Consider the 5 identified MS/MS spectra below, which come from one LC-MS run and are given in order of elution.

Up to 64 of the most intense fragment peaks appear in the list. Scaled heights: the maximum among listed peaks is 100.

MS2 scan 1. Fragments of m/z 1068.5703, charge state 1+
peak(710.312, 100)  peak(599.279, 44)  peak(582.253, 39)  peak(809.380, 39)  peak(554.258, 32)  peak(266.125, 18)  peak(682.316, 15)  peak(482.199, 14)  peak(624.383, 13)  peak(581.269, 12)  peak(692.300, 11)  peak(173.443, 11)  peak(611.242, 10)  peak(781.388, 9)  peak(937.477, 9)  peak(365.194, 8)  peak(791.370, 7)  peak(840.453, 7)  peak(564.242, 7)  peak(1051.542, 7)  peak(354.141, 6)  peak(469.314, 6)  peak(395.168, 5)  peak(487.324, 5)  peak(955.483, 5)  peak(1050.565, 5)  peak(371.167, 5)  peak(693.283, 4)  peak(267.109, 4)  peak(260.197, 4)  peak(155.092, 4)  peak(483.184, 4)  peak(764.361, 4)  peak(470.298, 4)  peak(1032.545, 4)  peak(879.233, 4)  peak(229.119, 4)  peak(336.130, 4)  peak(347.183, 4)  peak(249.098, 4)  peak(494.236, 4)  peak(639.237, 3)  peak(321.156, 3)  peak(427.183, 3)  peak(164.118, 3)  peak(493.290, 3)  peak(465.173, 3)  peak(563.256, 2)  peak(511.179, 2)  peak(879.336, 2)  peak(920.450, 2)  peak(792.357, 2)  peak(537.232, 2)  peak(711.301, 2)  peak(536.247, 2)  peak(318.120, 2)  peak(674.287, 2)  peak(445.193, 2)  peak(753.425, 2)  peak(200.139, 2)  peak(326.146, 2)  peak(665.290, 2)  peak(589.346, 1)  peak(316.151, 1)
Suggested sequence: VESEHQVKI (confidence 99%)
Chemical formula: C46H77N13O16
Precursor neutral mass: 1067.563 Da
Explained peaks:
peak(710.312, 100)(b6)  peak(599.279, 44)(unassigned)  peak(582.253, 39)(b5)  peak(809.380, 39)(b7)  peak(554.258, 32)(a5)  peak(266.125, 18)(internal HQ)  peak(682.316, 15)(a6)  peak(482.199, 14)(internal SEHQ)  peak(624.383, 13)(y5)  peak(581.269, 12)(unassigned)  peak(692.300, 11)(b6-H2O)  peak(173.443, 11)(unassigned)  peak(611.242, 10)(unassigned)  peak(781.388, 9)(a7)  peak(937.477, 9)(b8)  peak(365.194, 8)(internal HQV)  peak(791.370, 7)(b7-H2O)  peak(840.453, 7)(y7)  peak(564.242, 7)(b5-H2O)  peak(1051.542, 7)(precursor-NH3)  peak(354.141, 6)(internal SEH)  peak(469.314, 6)(y4-H2O)  peak(395.168, 5)(internal EHQ)  peak(487.324, 5)(y4)  peak(955.483, 5)(unassigned)  peak(1050.565, 5)(precursor-H2O)  peak(371.167, 5)(unassigned)  peak(693.283, 4)(b6-NH3)  peak(267.109, 4)(internal EH)  peak(260.197, 4)(y2)  peak(155.092, 4)(unassigned)  peak(483.184, 4)(internal ESEH)  peak(764.361, 4)(unassigned)  peak(470.298, 4)(y4-NH3)  peak(1032.545, 4)(unassigned)  peak(879.233, 4)(unassigned)  peak(229.119, 4)(b2)  peak(336.130, 4)(internal SEH-H2O)  peak(347.183, 4)(unassigned)  peak(249.098, 4)(internal EH-H2O)  peak(494.236, 4)(internal EHQV)  peak(639.237, 3)(unassigned)  peak(321.156, 3)(unassigned)  peak(427.183, 3)(b4-H2O)  peak(164.118, 3)(unassigned)  peak(493.290, 3)(internal HQVK)  peak(465.173, 3)(unassigned)  peak(563.256, 2)(unassigned)  peak(511.179, 2)(unassigned)  peak(879.336, 2)(unassigned)  peak(920.450, 2)(b8-NH3)  peak(792.357, 2)(b7-NH3)  peak(537.232, 2)(unassigned)  peak(711.301, 2)(unassigned)  peak(536.247, 2)(unassigned)  peak(318.120, 2)(unassigned)  peak(674.287, 2)(unassigned)  peak(445.193, 2)(b4)  peak(753.425, 2)(y6)  peak(200.139, 2)(unassigned)  peak(326.146, 2)(unassigned)  peak(665.290, 2)(unassigned)  peak(589.346, 1)(unassigned)  peak(316.151, 1)(b3)

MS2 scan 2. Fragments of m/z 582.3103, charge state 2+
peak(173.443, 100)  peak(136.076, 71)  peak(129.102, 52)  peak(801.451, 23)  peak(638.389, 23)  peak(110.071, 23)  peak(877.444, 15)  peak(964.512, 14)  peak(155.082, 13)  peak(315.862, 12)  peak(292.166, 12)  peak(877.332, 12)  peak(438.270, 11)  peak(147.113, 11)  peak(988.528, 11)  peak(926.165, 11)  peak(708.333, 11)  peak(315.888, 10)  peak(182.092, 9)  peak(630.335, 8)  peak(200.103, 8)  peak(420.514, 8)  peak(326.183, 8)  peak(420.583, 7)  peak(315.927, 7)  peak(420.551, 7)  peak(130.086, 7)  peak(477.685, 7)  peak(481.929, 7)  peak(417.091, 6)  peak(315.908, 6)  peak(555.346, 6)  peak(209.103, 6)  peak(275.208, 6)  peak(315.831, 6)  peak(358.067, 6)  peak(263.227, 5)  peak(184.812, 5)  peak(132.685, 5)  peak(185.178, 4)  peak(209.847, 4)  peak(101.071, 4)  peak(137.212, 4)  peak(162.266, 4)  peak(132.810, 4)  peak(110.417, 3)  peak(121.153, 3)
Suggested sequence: QAYYTVYKK (confidence 99%)
Chemical formula: C56H82N12O15
Precursor neutral mass: 1162.606 Da
Explained peaks:
peak(173.443, 100)(unassigned)  peak(136.076, 71)(Imm-Y)  peak(129.102, 52)(y1-H2O)  peak(801.451, 23)(y6)  peak(638.389, 23)(y5)  peak(110.071, 23)(unassigned)  peak(877.444, 15)(unassigned)  peak(964.512, 14)(y7)  peak(155.082, 13)(unassigned)  peak(315.862, 12)(unassigned)  peak(292.166, 12)(unassigned)  peak(877.332, 12)(unassigned)  peak(438.270, 11)(y3)  peak(147.113, 11)(y1)  peak(988.528, 11)(unassigned)  peak(926.165, 11)(unassigned)  peak(708.333, 11)(b6-H2O)  peak(315.888, 10)(unassigned)  peak(182.092, 9)(b2-H2O)  peak(630.335, 8)(unassigned)  peak(200.103, 8)(b2)  peak(420.514, 8)(unassigned)  peak(326.183, 8)(unassigned)  peak(420.583, 7)(unassigned)  peak(315.927, 7)(unassigned)  peak(420.551, 7)(unassigned)  peak(130.086, 7)(y1-NH3)  peak(477.685, 7)(unassigned)  peak(481.929, 7)(unassigned)  peak(417.091, 6)(unassigned)  peak(315.908, 6)(unassigned)  peak(555.346, 6)(unassigned)  peak(209.103, 6)(unassigned)  peak(275.208, 6)(y2)  peak(315.831, 6)(unassigned)  peak(358.067, 6)(unassigned)  peak(263.227, 5)(unassigned)  peak(184.812, 5)(unassigned)  peak(132.685, 5)(unassigned)  peak(185.178, 4)(unassigned)  peak(209.847, 4)(unassigned)  peak(101.071, 4)(a1)  peak(137.212, 4)(unassigned)  peak(162.266, 4)(unassigned)  peak(132.810, 4)(unassigned)  peak(110.417, 3)(unassigned)  peak(121.153, 3)(unassigned)

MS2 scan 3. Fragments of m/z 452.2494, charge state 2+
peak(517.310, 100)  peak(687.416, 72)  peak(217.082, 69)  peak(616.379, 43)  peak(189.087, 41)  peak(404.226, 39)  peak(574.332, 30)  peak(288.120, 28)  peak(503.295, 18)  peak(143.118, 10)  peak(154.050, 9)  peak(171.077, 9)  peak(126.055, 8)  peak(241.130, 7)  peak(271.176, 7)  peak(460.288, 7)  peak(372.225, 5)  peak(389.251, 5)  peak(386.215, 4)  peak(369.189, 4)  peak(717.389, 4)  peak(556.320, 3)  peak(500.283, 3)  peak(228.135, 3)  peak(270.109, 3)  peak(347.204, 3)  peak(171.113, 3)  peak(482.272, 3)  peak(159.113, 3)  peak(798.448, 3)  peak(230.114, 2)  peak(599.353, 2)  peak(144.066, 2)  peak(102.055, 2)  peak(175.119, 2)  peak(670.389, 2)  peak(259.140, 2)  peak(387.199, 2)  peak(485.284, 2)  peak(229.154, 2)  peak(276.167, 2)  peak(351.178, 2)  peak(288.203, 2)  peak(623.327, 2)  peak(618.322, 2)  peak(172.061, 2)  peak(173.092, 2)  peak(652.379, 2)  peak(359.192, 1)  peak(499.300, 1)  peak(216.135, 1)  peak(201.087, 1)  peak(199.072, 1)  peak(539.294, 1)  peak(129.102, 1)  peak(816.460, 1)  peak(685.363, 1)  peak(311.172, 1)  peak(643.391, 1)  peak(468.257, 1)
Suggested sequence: SEAVGATRI (confidence 99%)
Chemical formula: C37H66N12O14
Precursor neutral mass: 902.484 Da
Explained peaks:
peak(517.310, 100)(y5)  peak(687.416, 72)(y7)  peak(217.082, 69)(b2)  peak(616.379, 43)(y6)  peak(189.087, 41)(a2)  peak(404.226, 39)(unassigned)  peak(574.332, 30)(unassigned)  peak(288.120, 28)(b3)  peak(503.295, 18)(unassigned)  peak(143.118, 10)(internal AV-CO)  peak(154.050, 9)(unassigned)  peak(171.077, 9)(unassigned)  peak(126.055, 8)(unassigned)  peak(241.130, 7)(unassigned)  peak(271.176, 7)(y2-NH3)  peak(460.288, 7)(y4)  peak(372.225, 5)(y3-NH3)  peak(389.251, 5)(y3)  peak(386.215, 4)(internal GATR)  peak(369.189, 4)(unassigned)  peak(717.389, 4)(unassigned)  peak(556.320, 3)(unassigned)  peak(500.283, 3)(y5-NH3)  peak(228.135, 3)(internal AVG)  peak(270.109, 3)(b3-H2O)  peak(347.204, 3)(unassigned)  peak(171.113, 3)(internal AV)  peak(482.272, 3)(unassigned)  peak(159.113, 3)(unassigned)  peak(798.448, 3)(y8-H2O)  peak(230.114, 2)(internal GAT)  peak(599.353, 2)(y6-NH3)  peak(144.066, 2)(unassigned)  peak(102.055, 2)(Imm-E)  peak(175.119, 2)(unassigned)  peak(670.389, 2)(y7-NH3)  peak(259.140, 2)(unassigned)  peak(387.199, 2)(unassigned)  peak(485.284, 2)(unassigned)  peak(229.154, 2)(unassigned)  peak(276.167, 2)(unassigned)  peak(351.178, 2)(unassigned)  peak(288.203, 2)(y2)  peak(623.327, 2)(unassigned)  peak(618.322, 2)(unassigned)  peak(172.061, 2)(unassigned)  peak(173.092, 2)(internal AT)  peak(652.379, 2)(unassigned)  peak(359.192, 1)(unassigned)  peak(499.300, 1)(y5-H2O)  peak(216.135, 1)(unassigned)  peak(201.087, 1)(internal EA)  peak(199.072, 1)(b2-H2O)  peak(539.294, 1)(unassigned)  peak(129.102, 1)(unassigned)  peak(816.460, 1)(y8)  peak(685.363, 1)(unassigned)  peak(311.172, 1)(unassigned)  peak(643.391, 1)(unassigned)  peak(468.257, 1)(unassigned)

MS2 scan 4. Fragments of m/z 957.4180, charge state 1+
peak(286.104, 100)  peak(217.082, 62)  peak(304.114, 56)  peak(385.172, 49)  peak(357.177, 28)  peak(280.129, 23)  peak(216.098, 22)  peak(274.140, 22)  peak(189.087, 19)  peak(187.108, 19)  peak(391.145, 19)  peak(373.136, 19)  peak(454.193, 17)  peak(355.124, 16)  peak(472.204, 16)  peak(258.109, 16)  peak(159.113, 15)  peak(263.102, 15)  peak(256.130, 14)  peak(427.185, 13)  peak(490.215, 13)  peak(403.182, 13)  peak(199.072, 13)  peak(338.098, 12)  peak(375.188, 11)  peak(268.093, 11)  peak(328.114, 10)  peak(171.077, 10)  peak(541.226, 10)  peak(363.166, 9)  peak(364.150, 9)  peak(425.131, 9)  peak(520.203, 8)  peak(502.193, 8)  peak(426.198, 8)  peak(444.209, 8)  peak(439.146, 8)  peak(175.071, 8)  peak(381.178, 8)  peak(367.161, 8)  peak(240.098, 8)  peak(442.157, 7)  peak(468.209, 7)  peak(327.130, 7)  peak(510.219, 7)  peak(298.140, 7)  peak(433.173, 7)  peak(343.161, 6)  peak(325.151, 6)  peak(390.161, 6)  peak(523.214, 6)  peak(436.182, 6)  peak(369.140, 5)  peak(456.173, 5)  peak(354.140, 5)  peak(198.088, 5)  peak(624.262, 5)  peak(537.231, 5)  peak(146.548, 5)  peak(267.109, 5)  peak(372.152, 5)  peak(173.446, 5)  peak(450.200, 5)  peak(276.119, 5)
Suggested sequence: SESVSSTNF (confidence 85%); or DTSVSSFNT (confidence 10%)
Another sequence also explains some of the peaks.
Chemical formula: C39H60N10O18
Precursor neutral mass: 956.411 Da
Explained peaks under the best match:
peak(286.104, 100)(unassigned)  peak(217.082, 62)(b2)  peak(304.114, 56)(b3)  peak(385.172, 49)(b4-H2O)  peak(357.177, 28)(unassigned)  peak(280.129, 23)(y2)  peak(216.098, 22)(unassigned)  peak(274.140, 22)(internal SVS)  peak(189.087, 19)(a2)  peak(187.108, 19)(unassigned)  peak(391.145, 19)(unassigned)  peak(373.136, 19)(unassigned)  peak(454.193, 17)(unassigned)  peak(355.124, 16)(unassigned)  peak(472.204, 16)(b5-H2O)  peak(258.109, 16)(unassigned)  peak(159.113, 15)(unassigned)  peak(263.102, 15)(unassigned)  peak(256.130, 14)(internal SVS-H2O)  peak(427.185, 13)(unassigned)  peak(490.215, 13)(b5)  peak(403.182, 13)(b4)  peak(199.072, 13)(unassigned)  peak(338.098, 12)(unassigned)  peak(375.188, 11)(a4)  peak(268.093, 11)(unassigned)  peak(328.114, 10)(unassigned)  peak(171.077, 10)(unassigned)  peak(541.226, 10)(unassigned)  peak(363.166, 9)(y3-H2O)  peak(364.150, 9)(unassigned)  peak(425.131, 9)(unassigned)  peak(520.203, 8)(unassigned)  peak(502.193, 8)(unassigned)  peak(426.198, 8)(unassigned)  peak(444.209, 8)(unassigned)  peak(439.146, 8)(unassigned)  peak(175.071, 8)(unassigned)  peak(381.178, 8)(y3)  peak(367.161, 8)(unassigned)  peak(240.098, 8)(unassigned)  peak(442.157, 7)(unassigned)  peak(468.209, 7)(y4)  peak(327.130, 7)(unassigned)  peak(510.219, 7)(unassigned)  peak(298.140, 7)(unassigned)  peak(433.173, 7)(unassigned)  peak(343.161, 6)(unassigned)  peak(325.151, 6)(unassigned)  peak(390.161, 6)(internal SSTN)  peak(523.214, 6)(unassigned)  peak(436.182, 6)(unassigned)  peak(369.140, 5)(unassigned)  peak(456.173, 5)(unassigned)  peak(354.140, 5)(unassigned)  peak(198.088, 5)(unassigned)  peak(624.262, 5)(unassigned)  peak(537.231, 5)(y5-H2O)  peak(146.548, 5)(unassigned)  peak(267.109, 5)(unassigned)  peak(372.152, 5)(unassigned)  peak(173.446, 5)(unassigned)  peak(450.200, 5)(y4-H2O)  peak(276.119, 5)(a3)

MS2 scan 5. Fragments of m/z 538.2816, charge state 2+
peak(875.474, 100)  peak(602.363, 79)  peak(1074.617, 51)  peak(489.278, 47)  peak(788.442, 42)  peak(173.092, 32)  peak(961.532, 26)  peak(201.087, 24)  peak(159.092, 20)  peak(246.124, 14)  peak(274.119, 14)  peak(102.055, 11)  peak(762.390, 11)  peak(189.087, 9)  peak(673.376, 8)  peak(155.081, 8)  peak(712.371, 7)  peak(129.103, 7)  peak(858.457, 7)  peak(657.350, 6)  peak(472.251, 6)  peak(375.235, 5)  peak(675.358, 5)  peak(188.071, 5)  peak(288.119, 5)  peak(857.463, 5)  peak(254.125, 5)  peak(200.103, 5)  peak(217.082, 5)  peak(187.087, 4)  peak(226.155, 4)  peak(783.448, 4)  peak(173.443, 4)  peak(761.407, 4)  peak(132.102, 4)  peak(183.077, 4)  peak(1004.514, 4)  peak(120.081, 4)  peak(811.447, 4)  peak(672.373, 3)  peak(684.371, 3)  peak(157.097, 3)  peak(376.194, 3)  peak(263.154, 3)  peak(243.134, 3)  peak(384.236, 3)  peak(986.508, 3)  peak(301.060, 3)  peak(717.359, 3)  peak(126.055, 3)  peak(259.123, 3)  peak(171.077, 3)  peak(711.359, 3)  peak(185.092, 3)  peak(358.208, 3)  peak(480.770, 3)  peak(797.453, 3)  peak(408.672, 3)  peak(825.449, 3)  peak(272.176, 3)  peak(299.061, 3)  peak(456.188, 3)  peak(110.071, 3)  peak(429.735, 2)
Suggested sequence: AESWINRSI (confidence 99%)
Chemical formula: C47H74N14O15
Precursor neutral mass: 1074.549 Da
Explained peaks:
peak(875.474, 100)(y7)  peak(602.363, 79)(y5)  peak(1074.617, 51)(unassigned)  peak(489.278, 47)(y4)  peak(788.442, 42)(y6)  peak(173.092, 32)(a2)  peak(961.532, 26)(unassigned)  peak(201.087, 24)(b2)  peak(159.092, 20)(Imm-W)  peak(246.124, 14)(internal SW-CO)  peak(274.119, 14)(internal SW)  peak(102.055, 11)(Imm-E)  peak(762.390, 11)(unassigned)  peak(189.087, 9)(internal ES-CO)  peak(673.376, 8)(unassigned)  peak(155.081, 8)(unassigned)  peak(712.371, 7)(unassigned)  peak(129.103, 7)(unassigned)  peak(858.457, 7)(unassigned)  peak(657.350, 6)(unassigned)  peak(472.251, 6)(y4-NH3)  peak(375.235, 5)(y3)  peak(675.358, 5)(unassigned)  peak(188.071, 5)(unassigned)  peak(288.119, 5)(b3)  peak(857.463, 5)(y7-H2O)  peak(254.125, 5)(unassigned)  peak(200.103, 5)(unassigned)  peak(217.082, 5)(internal ES)  peak(187.087, 4)(unassigned)  peak(226.155, 4)(unassigned)  peak(783.448, 4)(unassigned)  peak(173.443, 4)(unassigned)  peak(761.407, 4)(unassigned)  peak(132.102, 4)(y1)  peak(183.077, 4)(b2-H2O)  peak(1004.514, 4)(y8)  peak(120.081, 4)(unassigned)  peak(811.447, 4)(unassigned)  peak(672.373, 3)(unassigned)  peak(684.371, 3)(unassigned)  peak(157.097, 3)(unassigned)  peak(376.194, 3)(unassigned)  peak(263.154, 3)(unassigned)  peak(243.134, 3)(unassigned)  peak(384.236, 3)(internal INR)  peak(986.508, 3)(y8-H2O)  peak(301.060, 3)(unassigned)  peak(717.359, 3)(unassigned)  peak(126.055, 3)(unassigned)  peak(259.123, 3)(unassigned)  peak(171.077, 3)(unassigned)  peak(711.359, 3)(unassigned)  peak(185.092, 3)(unassigned)  peak(358.208, 3)(y3-NH3)  peak(480.770, 3)(unassigned)  peak(797.453, 3)(unassigned)  peak(408.672, 3)(unassigned)  peak(825.449, 3)(unassigned)  peak(272.176, 3)(unassigned)  peak(299.061, 3)(unassigned)  peak(456.188, 3)(b4-H2O)  peak(110.071, 3)(unassigned)  peak(429.735, 2)(unassigned)

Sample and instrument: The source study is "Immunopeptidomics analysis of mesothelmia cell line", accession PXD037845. The sample derives from Homo sapiens. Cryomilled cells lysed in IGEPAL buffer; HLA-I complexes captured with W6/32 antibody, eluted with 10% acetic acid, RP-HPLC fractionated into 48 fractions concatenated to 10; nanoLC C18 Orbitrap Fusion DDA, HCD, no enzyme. The peptides were measured without protease digestion. What were the spectra measured on? Orbitrap Fusion.